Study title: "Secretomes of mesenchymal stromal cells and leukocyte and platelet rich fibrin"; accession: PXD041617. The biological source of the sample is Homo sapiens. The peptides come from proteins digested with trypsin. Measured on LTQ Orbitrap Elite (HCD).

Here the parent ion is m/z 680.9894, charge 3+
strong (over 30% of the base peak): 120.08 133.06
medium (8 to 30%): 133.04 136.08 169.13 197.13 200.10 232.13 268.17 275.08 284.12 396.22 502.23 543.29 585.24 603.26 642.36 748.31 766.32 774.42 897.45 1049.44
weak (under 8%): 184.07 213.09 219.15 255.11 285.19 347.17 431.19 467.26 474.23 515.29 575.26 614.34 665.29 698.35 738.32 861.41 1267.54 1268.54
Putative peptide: GGC(cam)ASGLYPDAFAPVAQFVN
Confidence in the match: fairly high
Intensity explained: 87%
Bond coverage: 7 of 19
Taxon: Homo sapiens
Measured neutral mass: 2039.946 Da
Ion assignments: imm F = 120.08, y1 = 133.06, int. PVAQ = 396.22, imm Y = 136.08, int. PVAQF = 543.29, int. PV-CO = 169.13, int. APV = 268.17, b8 = 766.32, int. AQ = 200.10, b11 = 1049.44, b7 = 603.26, int. PV = 197.13, int. PDA = 284.12, y2 = 232.13, int. PDAFA = 502.23, b7-H2O = 585.24, imm C(cam) = 133.04, b8-H2O = 748.31, int. PVAQFV = 642.36, b3 = 275.08, y7 = 774.42, int. AQF = 347.17, b13 isotope = 1268.54, int. PD = 213.09, b13 = 1267.54, a8 = 738.32, a7 = 575.26, int. PDAF = 431.19